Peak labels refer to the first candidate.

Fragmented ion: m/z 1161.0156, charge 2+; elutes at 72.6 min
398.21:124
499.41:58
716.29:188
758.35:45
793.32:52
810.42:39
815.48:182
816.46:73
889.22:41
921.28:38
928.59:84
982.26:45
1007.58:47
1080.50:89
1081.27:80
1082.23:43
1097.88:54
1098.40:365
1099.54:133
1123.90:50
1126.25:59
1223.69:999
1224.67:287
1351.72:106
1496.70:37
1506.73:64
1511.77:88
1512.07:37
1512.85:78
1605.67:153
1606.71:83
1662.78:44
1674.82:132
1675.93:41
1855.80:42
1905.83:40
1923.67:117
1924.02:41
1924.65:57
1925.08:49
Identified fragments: [(398.21, "y4"), (499.41, "y5"), (716.29, "y7"), (815.48, "y8"), (928.59, "y9"), (1223.69, "y12"), (1351.72, "y13"), (1511.77, "y14"), (1674.82, "y15"), (982.26, "y17++"), (810.42, "b7"), (1098.40, "b9"), (1506.73, "b13"), (1605.67, "b14"), (1662.78, "b15"), (1923.67, "b17"), (793.32, "b7-NH3"), (1080.50, "b9-H2O"), (1905.83, "b17-H2O"), (816.46, "y8 M+1"), (1099.54, "b9 M+1"), (1224.67, "y12 M+1"), (1606.71, "b14 M+1"), (1675.93, "y15 M+1")]
Top candidate: GSDVC[+57.0215]QYC[+57.0215]QPPTIVGC[+57.0215]TPPGK (confidence 99%)
Modifications: carbamidomethylation on C5, carbamidomethylation on C8 and carbamidomethylation on C16 | Elemental formula: C97H153N27O33S3 | Precursor mass error: -5.2 ppm | Share of listed intensity explained: 82% | Source protein: GH16 domain-containing protein (AB1Y20_003071, A0AB34JCJ9) | Protein positions: 165-185 | Protein's organism: Prymnesium parvum

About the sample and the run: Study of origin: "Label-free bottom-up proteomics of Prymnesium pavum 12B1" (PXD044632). Sampled organism(s): Prymnesium parvum. Experimental condition: strain: 12B1; material: lyophilized cell pellet; extract: tryptic peptides (urea/SDS lysate). Enzyme used for proteolysis: trypsin. The measurements used Orbitrap Fusion as the mass spectrometer and CID for fragmentation. Fragments were measured at unit resolution, so match them within 0.5 m/z.